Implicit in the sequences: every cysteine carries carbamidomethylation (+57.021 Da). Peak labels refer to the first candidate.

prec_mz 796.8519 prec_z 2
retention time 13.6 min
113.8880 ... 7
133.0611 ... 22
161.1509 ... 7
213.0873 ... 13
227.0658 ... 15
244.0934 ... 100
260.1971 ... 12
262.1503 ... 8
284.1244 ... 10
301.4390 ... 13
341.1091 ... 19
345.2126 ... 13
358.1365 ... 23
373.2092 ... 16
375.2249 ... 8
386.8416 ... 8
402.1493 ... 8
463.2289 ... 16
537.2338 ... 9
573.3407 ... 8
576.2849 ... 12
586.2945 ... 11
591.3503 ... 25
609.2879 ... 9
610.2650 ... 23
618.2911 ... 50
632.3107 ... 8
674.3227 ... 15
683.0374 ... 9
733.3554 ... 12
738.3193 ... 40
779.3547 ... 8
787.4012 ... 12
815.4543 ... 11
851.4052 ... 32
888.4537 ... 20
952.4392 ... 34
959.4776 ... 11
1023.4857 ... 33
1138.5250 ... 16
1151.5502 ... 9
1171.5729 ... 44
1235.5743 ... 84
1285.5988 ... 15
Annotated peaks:
- 262.15: y(2) +SR
- 463.23: y(4) +SN
- 610.27: y(5) +M(ox)
- 738.32: y(6) +Q
- 851.41: y(7) +L
- 952.44: y(8) +T
- 1023.49: y(9) +A
- 1138.53: y(10) +D
- 1235.57: y(11) +P
- 618.29: y(11) 2+
- 244.09: b(2) +DQ
- 358.14: b(3) +N
- 674.32: y(6)-CH4SO
- 888.45: y(8)-CH4SO
- 1171.57: y(11)-CH4SO
- 586.29: y(11)-CH4SO 2+
- 609.29: y(11)-H2O 2+
- 227.07: b(2)-NH3
- 341.11: b(3)-NH3
- 213.09: PD internal
- 284.12: PDA internal
ID: DQNPDATLQM(ox)SNSR (confidence 0.99)
Monoisotopic mass: 1591.6896 Da
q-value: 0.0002
Protein match: Meprin A subunit (mep1a.2, B3DKP9)
Position in protein: 506-519
Protein's organism: Danio rerio
Neutral mass: 1591.689 Da
Residues whose order the peaks leave open: D1-Q2, S11-N12, S13-R14

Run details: Organism(s): Danio rerio. Sample conditions: material: gastrointestinal tract. Proteins were subjected to digestion with trypsin. Run on Q Exactive HF, fragmented with HCD.